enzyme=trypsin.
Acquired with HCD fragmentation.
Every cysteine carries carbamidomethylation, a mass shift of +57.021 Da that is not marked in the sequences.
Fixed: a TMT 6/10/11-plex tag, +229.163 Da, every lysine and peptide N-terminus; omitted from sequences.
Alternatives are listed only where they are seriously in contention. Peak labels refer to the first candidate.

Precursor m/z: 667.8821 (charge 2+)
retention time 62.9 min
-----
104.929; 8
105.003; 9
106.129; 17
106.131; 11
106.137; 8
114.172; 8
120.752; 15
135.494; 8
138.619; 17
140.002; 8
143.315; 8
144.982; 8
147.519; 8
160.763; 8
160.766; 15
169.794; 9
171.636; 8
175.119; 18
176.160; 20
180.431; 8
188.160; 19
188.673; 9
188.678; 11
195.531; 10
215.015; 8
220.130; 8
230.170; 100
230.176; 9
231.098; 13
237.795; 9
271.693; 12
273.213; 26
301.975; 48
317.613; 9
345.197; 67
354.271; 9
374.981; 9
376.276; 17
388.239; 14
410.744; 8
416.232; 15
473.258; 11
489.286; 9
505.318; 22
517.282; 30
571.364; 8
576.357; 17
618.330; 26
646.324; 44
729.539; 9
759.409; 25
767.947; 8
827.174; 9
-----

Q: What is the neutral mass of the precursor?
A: With 1.00728 as the proton mass, (m/z − 1.00728) × 2 = 1333.750 Da.

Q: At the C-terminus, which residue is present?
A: K, that is, lysine.

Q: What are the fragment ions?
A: y1 +K 376.276 | y2 +E 505.318 | y3 +A 576.357 | b1 +D 345.197 | b2 +A 416.232 | b3 +T 517.282 | b4 +E 646.324 | b5 +L 759.409 | a2 388.239 | a3 489.286 | a4 618.330 | tag ion 230.170

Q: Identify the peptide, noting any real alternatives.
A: DATELAEK
P(correct): 99%
Runners-up: n/a

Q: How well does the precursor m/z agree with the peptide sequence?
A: The error is +0.1 ppm, given a calculated m/z of 667.8820.